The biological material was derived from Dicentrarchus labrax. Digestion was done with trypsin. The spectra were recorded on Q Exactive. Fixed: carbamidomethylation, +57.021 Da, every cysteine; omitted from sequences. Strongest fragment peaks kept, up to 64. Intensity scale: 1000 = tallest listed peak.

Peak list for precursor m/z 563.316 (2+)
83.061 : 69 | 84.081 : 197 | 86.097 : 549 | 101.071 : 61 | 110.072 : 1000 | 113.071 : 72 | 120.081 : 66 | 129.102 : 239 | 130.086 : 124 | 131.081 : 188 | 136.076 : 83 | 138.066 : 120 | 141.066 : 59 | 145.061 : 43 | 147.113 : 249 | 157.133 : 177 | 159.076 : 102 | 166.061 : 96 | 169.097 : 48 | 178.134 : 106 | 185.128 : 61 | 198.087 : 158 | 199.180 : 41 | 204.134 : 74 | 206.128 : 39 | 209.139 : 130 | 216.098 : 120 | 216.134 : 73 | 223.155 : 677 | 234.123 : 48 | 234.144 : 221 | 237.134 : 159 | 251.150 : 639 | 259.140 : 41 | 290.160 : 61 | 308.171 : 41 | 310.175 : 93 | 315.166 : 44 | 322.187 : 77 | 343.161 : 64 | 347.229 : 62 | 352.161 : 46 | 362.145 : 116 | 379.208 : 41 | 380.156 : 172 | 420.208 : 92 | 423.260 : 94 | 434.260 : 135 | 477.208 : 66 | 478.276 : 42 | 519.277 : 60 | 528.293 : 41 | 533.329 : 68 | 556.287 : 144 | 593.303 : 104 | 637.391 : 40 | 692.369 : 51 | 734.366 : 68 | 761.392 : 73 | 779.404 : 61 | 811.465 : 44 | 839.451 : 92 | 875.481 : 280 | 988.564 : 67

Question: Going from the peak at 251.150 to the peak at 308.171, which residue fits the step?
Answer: The distance between the peaks is 57.021, which fits the residue mass of glycine (G), 57.021.

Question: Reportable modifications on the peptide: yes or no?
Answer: No.

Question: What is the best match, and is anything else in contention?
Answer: HLGAVDVSLSK
Probability: 99%

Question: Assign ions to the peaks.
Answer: 84.081 -> Imm-K-NH3 | 86.097 -> Imm-L/I | 110.072 -> Imm-H | 129.102 -> y1-H2O | 130.086 -> y1-NH3 | 147.113 -> y1 | 216.134 -> y2-H2O | 223.155 -> a2 | 234.144 -> y2 | 251.150 -> b2 | 290.160 -> b3-H2O | 308.171 -> b3 | 343.161 -> internal GAVD | 347.229 -> y3 | 379.208 -> b4 | 434.260 -> y4 | 478.276 -> b5 | 533.329 -> y5 | 593.303 -> b6 | 692.369 -> b7 | 761.392 -> b8-H2O | 779.404 -> b8 | 875.481 -> y9 | 988.564 -> y10